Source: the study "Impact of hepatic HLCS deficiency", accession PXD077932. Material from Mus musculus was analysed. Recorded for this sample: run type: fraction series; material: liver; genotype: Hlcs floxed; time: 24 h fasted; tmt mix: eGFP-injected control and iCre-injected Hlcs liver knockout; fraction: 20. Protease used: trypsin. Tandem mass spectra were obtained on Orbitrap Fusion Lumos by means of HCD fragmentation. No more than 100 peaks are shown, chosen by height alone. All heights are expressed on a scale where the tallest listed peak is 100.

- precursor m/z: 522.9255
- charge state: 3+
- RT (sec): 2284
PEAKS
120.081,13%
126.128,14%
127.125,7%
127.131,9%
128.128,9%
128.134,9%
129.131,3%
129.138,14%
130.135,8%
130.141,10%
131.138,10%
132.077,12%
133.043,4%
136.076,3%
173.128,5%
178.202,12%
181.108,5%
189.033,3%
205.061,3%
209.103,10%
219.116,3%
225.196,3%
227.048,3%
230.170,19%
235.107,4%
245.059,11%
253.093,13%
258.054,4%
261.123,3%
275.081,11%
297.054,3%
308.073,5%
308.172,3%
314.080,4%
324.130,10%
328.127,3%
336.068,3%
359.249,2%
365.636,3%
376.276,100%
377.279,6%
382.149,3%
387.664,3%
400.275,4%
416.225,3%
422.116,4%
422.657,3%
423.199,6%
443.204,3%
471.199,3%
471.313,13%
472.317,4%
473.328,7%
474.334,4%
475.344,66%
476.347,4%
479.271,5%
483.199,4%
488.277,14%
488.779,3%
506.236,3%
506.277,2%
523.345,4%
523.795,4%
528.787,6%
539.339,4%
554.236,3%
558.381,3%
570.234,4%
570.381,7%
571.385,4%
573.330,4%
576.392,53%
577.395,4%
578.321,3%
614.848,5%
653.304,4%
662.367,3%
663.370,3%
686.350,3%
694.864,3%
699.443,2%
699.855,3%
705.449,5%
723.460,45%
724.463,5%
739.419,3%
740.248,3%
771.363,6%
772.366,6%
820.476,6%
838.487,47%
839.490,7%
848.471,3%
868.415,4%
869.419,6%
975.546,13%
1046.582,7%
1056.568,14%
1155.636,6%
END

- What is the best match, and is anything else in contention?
  NC[+57.0215]M[+15.9949]VAHDFTVK[+229.1629]
Match confidence: 99%

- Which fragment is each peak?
  376.276 → y_1
475.344 → y_2
576.392 → y_3
723.460 → y_4
838.487 → y_5
975.546 → y_6
488.277 → y_6++
1046.582 → y_7
573.330 → y_8++
275.081 → b_2
422.116 → b_3
422.657 → b_7++
359.249 → y_1-NH3
558.381 → y_3-H2O
705.449 → y_4-H2O
820.476 → y_5-H2O
479.271 → y_6-H2O++
258.054 → b_2-NH3
181.108 → int. AH-CO
209.103 → int. AH
253.093 → int. HD
308.073 → int. C[+57.0215]M[+15.9949]
308.172 → int. VAH
324.130 → int. AHD
423.199 → int. VAHD
471.199 → int. AHDF
120.081 → imm. F
133.043 → imm. C(cam)
230.170 → whole tag
126.128 → reporter ion
127.125 → reporter ion
127.131 → reporter ion
128.128 → reporter ion
128.134 → reporter ion
129.131 → reporter ion
129.138 → reporter ion
130.135 → reporter ion
130.141 → reporter ion
131.138 → reporter ion
377.279 → y_1 13C
476.347 → y_2 13C
488.779 → y_6++ 13C
577.395 → y_3 13C
724.463 → y_4 13C
839.490 → y_5 13C